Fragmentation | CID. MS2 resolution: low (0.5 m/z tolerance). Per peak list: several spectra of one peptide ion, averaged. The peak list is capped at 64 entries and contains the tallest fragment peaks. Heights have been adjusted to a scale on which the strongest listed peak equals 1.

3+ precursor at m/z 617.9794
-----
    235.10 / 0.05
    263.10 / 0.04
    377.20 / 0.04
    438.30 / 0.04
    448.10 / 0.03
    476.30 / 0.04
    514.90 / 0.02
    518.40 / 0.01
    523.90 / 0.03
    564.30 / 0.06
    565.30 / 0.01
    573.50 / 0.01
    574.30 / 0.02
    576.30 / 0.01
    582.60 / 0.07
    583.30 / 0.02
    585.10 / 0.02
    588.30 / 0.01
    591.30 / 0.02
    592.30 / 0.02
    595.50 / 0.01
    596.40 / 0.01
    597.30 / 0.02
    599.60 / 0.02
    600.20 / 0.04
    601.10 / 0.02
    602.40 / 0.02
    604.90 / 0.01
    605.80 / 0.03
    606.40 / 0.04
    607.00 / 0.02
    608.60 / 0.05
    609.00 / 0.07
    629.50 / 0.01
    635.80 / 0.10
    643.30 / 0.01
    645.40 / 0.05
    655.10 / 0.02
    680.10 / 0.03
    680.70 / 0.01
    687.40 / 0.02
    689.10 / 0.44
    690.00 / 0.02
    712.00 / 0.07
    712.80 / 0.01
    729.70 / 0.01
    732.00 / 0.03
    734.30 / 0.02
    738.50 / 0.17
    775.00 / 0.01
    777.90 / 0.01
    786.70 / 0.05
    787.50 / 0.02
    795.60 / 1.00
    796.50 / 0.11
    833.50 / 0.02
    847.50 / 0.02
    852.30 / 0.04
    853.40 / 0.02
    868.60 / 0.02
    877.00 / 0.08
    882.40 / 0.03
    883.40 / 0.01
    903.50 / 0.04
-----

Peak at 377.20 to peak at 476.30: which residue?
That is a gap of 99.10, so it matches valine (V) (residue mass 99.07).

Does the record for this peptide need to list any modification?
None.

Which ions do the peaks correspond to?
mz,ion
847.50,y(7)
645.40,y(11)++
689.10,y(12)++
738.50,y(13)++
795.60,y(14)++
877.00,y(15)++
263.10,b(2)
377.20,b(3)
476.30,b(4)
235.10,a(2)

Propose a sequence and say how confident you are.
VYNVSNNTLLSEAHYK, near certain

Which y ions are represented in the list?
y7, y11, y12, y13, y14 and y15.

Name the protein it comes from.
NASP-related protein sim3 (sim3, Q9USQ4), residues 232 to 247.

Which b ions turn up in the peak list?
b2, b3 and b4.